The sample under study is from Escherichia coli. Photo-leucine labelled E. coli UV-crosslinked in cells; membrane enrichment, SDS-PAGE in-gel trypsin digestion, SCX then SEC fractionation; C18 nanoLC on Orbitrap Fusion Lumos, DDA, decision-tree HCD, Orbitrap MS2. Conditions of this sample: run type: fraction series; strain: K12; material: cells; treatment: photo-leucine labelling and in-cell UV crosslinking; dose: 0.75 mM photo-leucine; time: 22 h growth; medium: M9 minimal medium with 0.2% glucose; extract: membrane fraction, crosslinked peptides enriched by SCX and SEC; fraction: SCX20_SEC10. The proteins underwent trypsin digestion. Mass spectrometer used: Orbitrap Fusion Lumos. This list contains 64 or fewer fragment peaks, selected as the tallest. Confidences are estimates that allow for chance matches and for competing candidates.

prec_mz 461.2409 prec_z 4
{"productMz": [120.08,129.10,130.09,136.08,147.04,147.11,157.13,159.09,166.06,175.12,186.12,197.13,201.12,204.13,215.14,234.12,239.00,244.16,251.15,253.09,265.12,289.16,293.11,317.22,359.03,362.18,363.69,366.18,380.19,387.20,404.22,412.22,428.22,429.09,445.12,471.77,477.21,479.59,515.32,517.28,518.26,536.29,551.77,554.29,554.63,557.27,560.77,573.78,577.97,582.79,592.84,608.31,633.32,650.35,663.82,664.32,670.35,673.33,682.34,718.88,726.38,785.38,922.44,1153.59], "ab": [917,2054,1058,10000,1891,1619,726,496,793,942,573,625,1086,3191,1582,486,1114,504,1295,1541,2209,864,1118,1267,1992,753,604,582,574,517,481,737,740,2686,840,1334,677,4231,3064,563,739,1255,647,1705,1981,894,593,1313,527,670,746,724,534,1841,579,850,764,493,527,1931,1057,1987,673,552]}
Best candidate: YEIHDIEGRVDPTLGK
Probability: 0.99
Elemental formula: C81H128N22O27
Explained intensity: 59%
Bonds covered: 11 of 15
Protein match: Uncharacterized serine protease YdgD (ydgD, P76176)
Measured neutral mass: 1840.934 Da
Assigned peaks: [(136.08, "Imm-Y"), (479.59, "y13+++"), (204.13, "y2"), (515.32, "y5"), (265.12, "a2"), (129.10, "y1-H2O"), (718.88, "y13++"), (650.35, "y12++"), (147.11, "y1"), (215.14, "internal TL"), (253.09, "internal HD"), (471.77, "y9++"), (251.15, "internal IH"), (317.22, "y3"), (536.29, "y10++"), (293.11, "b2"), (201.12, "y4-NH3++"), (130.09, "y1-NH3"), (557.27, "b9++"), (664.32, "b11++"), (362.18, "internal EIH-H2O"), (592.84, "y11++"), (428.22, "internal GRVD"), (197.13, "internal TL-H2O"), (366.18, "internal IHD"), (380.19, "internal EIH"), (186.12, "y2-H2O"), (517.28, "y14+++")]